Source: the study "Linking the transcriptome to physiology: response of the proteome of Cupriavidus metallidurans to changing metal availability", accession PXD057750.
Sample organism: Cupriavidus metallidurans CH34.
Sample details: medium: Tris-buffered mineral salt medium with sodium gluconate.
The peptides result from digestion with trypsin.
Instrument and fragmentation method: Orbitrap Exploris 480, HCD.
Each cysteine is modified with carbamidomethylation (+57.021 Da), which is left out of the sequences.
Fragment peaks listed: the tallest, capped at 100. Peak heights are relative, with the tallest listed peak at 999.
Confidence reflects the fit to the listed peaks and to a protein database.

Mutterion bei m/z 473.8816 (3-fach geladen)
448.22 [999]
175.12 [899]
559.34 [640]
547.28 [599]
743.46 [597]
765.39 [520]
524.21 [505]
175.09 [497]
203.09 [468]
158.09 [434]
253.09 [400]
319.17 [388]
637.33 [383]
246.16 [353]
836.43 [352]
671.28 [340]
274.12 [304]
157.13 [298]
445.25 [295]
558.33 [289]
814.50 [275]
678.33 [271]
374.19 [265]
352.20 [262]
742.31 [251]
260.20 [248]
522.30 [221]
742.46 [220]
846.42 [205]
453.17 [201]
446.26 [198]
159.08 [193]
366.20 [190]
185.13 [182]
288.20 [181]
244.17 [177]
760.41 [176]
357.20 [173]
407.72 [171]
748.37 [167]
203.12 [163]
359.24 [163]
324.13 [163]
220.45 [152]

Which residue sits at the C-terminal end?
It is arginine (R).

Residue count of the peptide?
Its length is 13 residues.

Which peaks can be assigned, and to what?
175.12 = y1 | 319.17 = y3 | 448.22 = y4 | 547.28 = y5 | 678.33 = y6 | 253.09 = b2 | 324.13 = b3 | 453.17 = b4 | 524.21 = b5 | 671.28 = b6 | 742.31 = b7 | 158.09 = y1-NH3

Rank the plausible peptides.
DHAEAFAMVESGR
Match probability: 0.99
Apparently also in the isolation window: MAALLQAAR, charge 2, m/z 472.77; its peaks: 203.09 = b2 | 246.16 = y2 | 274.12 = b3 | 445.25 = y4 | 558.33 = y5 | 742.46 = y7